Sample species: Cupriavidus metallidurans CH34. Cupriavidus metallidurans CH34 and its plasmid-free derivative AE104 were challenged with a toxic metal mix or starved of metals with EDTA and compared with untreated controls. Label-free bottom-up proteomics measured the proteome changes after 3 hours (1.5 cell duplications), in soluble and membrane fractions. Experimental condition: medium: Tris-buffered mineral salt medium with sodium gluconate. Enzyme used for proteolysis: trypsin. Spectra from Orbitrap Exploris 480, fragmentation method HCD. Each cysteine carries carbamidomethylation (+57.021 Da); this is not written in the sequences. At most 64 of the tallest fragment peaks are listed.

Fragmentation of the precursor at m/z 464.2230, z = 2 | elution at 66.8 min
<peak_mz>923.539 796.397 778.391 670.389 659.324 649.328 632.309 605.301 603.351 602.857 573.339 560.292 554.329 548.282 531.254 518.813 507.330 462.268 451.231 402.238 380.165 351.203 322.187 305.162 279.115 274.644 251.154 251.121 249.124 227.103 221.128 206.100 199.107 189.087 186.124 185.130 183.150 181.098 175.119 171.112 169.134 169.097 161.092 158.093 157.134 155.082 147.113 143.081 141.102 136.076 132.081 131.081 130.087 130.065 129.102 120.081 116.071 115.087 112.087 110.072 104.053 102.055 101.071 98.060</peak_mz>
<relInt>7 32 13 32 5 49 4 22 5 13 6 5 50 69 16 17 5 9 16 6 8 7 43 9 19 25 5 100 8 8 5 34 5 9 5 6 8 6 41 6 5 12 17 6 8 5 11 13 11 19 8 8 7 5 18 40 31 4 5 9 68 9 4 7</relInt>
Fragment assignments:
imm E	102.06
imm M	104.05
imm R-NH3	112.09
imm F	120.08
y1-NH3	158.09
internal TP-CO	171.11
y1	175.12
internal TP-H2O	181.10
internal TP	199.11
internal FT-CO	221.13
internal PE	227.10
internal FT	249.12
a2	251.12
y4++	274.64
b2	279.12
y2-NH3	305.16
y2	322.19
b3	380.17
y3	451.23
y4-NH3	531.25
y4	548.28
y5-NH3	632.31
y5	649.33
y6-H2O	778.39
y6	796.40
Peptide call: MFTPEFR (0.99)
PTMs: none | Calculated mass: 926.4320 Da | Bond coverage: 6 of 6 | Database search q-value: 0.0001